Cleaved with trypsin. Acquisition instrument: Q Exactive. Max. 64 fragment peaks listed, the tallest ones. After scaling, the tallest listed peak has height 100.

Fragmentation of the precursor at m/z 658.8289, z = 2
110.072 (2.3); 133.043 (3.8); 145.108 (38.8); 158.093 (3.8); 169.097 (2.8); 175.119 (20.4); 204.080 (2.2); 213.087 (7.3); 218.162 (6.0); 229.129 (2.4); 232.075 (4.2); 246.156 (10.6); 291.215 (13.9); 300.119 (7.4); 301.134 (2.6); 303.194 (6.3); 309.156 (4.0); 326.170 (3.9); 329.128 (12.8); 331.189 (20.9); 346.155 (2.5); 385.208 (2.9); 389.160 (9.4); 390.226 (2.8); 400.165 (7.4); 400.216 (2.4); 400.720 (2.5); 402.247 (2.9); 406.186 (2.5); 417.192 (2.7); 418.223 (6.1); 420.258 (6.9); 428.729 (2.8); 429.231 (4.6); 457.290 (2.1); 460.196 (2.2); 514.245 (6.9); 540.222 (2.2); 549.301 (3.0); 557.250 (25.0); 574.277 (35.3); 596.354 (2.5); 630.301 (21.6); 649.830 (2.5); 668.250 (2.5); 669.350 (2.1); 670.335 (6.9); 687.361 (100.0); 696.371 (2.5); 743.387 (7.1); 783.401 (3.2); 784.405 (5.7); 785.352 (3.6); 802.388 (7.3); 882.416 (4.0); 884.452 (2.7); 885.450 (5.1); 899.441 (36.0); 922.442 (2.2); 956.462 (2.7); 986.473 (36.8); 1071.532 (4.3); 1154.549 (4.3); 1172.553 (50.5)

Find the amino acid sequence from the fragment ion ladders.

The precursor appears at m/z 658.8289 with charge 2+; its neutral mass is 1315.643 Da.

The y ions, taken from the C-terminus, build up from water plus a proton (19.018):
y1 175.119: +156.101 = R
y2 246.156: +71.037 = A
y3 406.186: +160.030 = C(+57.02)
y5 574.277: +168.091 = perhaps A + P (order unknown)
y6 687.361: +113.084 = L/I
y7 802.388: +115.027 = D
y8 899.441: +97.053 = P
y9 986.473: +87.032 = S
End of the y ladder to MH+: 330.18 = W with the terminal +144.10

b series (read from the N-terminus; start 1.007, a proton):
b1 331.189: +330.182 = W with the terminal +144.10
b2 418.223: +87.034 = S
b4 630.301: +212.078 = perhaps D + P (order unknown)
b5 743.387: +113.086 = L/I

These singly charged ions give only part of the sequence: [iTRAQ4plex]-WSPDL[168.091 Da]C[Carbamidomethyl]AR. Each L may be isoleucine.

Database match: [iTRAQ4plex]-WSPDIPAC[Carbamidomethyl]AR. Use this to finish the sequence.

The gap of 168.091 is PA, calculated 168.090.
Its calculated mass is 1315.646 Da, and the precursor gives 1315.643.

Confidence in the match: 99%
Labelled peaks: 133.04 -> immonium C(cam), 145.11 -> intact tag, 158.09 -> y1-NH3, 169.10 -> int PA, 175.12 -> y1, 204.08 -> int AC[Carbamidomethyl]-CO, 213.09 -> int PD, 229.13 -> y2-NH3, 232.08 -> int AC[Carbamidomethyl], 246.16 -> y2, 300.12 -> int SPD, 303.19 -> a1, 326.17 -> int PDI, 329.13 -> int PAC[Carbamidomethyl], 331.19 -> b1, 389.16 -> y3-NH3, 390.23 -> a2, 400.17 -> int PAC[Carbamidomethyl]A, 406.19 -> y3, 418.22 -> b2, 460.20 -> y4-NH3, 557.25 -> y5-NH3, 574.28 -> y5, 630.30 -> b4, 649.83 -> prec-H2O++, 670.34 -> y6-NH3, 687.36 -> y6, 743.39 -> b5, 802.39 -> y7, 882.42 -> y8-NH3, 899.44 -> y8, 986.47 -> y9